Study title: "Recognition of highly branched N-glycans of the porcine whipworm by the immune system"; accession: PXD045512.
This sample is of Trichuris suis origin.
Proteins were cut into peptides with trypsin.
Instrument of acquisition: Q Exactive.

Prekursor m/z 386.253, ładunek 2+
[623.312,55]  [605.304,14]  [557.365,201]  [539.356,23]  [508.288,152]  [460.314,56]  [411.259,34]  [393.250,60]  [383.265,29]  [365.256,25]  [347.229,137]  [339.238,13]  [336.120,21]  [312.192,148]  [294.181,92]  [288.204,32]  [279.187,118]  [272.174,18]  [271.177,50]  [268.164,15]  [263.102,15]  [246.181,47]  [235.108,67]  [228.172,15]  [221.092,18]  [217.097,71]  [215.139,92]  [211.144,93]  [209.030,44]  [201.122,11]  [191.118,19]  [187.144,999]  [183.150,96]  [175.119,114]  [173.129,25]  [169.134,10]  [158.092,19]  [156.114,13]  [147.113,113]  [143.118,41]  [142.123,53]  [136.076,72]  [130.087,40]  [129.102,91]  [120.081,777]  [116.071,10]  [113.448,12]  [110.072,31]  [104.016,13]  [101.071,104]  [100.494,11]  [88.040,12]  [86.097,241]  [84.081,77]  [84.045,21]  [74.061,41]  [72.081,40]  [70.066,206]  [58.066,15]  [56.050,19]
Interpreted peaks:
70.066 imm. P
72.081 imm. V
74.061 a1
84.081 imm. K-NH3
86.097 imm. L/I
129.102 y1-H2O
130.087 y1-NH3
147.113 y1
173.129 int. TV-CO
183.150 int. IP-CO
187.144 a2
201.122 int. TV
211.144 int. IP
215.139 b2
228.172 y2-H2O
246.181 y2
279.187 y5++
294.181 b3-H2O
312.192 b3
347.229 y3
411.259 int. PLTV
460.314 y4
539.356 y5-H2O
557.365 y5
Candidate: TIPLTVK
Probability correct: 0.99
Modified residues: none
Monoisotopic mass: 770.4902 Da
Matched intensity: 60%
Bond coverage: 5 of 6
Protein match: 10 kDa heat shock protein, mitochondrial (M513_08263, A0A085NHG0)
Position in protein: 69-75
Taxon: Trichuris suis
Observed mass: 770.491 Da